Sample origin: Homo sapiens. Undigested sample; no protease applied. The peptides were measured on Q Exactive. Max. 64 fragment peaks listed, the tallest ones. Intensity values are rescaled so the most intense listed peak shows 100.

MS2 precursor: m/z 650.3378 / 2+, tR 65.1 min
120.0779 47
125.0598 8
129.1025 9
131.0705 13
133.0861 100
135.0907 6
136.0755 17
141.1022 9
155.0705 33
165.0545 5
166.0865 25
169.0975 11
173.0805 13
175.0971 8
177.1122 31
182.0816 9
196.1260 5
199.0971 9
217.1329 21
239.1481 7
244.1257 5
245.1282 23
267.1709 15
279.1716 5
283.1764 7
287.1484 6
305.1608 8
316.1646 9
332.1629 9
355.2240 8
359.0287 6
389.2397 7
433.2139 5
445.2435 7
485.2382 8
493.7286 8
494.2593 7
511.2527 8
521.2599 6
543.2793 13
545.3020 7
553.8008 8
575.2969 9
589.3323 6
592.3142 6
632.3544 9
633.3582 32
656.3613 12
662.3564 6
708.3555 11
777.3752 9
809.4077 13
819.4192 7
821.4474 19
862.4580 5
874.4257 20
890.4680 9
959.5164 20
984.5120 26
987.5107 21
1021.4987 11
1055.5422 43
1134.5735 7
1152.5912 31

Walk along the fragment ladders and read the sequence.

The precursor at m/z 650.3378 with charge 2+ has a neutral mass of 1298.661 Da.

Beginning at water plus a proton (19.018), read the y ions from the C-terminus:
y1 166.0865: +147.0687 = F
y2 279.1716: +113.0851 = L/I
y ion 708.3555: +429.1839 = residues not identified by this step
y ion 821.4474: +113.0919 = L/I
y ion 984.5120: +163.0646 = Y
y ion 1055.5422: +71.0302 = A
y ion 1152.5912: +97.0490 = P
Remaining mass between the last y ion and MH+: 147.08 = F

From the N-terminus, the b series, with one proton (1.007) as its origin:
b2 245.1282: +244.1209 = maybe F + P, or L/I + M; order not shown
b3 316.1646: +71.0364 = A
b5 592.3142: +276.1496 = maybe L/I + Y; order not shown
b ion 1021.4987: +429.1845 = residues not identified by this step
b ion 1134.5735: +113.0748 = L/I
Difference between MH+ less water and the last b ion: 147.08 = F

From these steps alone: FPAYL[429.1845 Da]LF. Mass does not tell L from I, so L stands for either.

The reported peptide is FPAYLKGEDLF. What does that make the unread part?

429.1845 Da is KGED, whose residues add up to 429.186.
Calculated mass 1298.655 Da; observed 1298.661 Da.

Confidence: 99%
Labelled peaks: immonium Y = 136.08, y1+ = 166.09, a2+ = 217.13, b2+ = 245.13, y2+ = 279.17, b3+ = 316.16, PAY internal = 332.16, PAYL internal = 445.24, b9++ = 511.25, b5+ = 592.31, y6+ = 708.36, y7+ = 821.45, y8+ = 984.51, b9+ = 1021.50, y9+ = 1055.54, b10+ = 1134.57, y10+ = 1152.59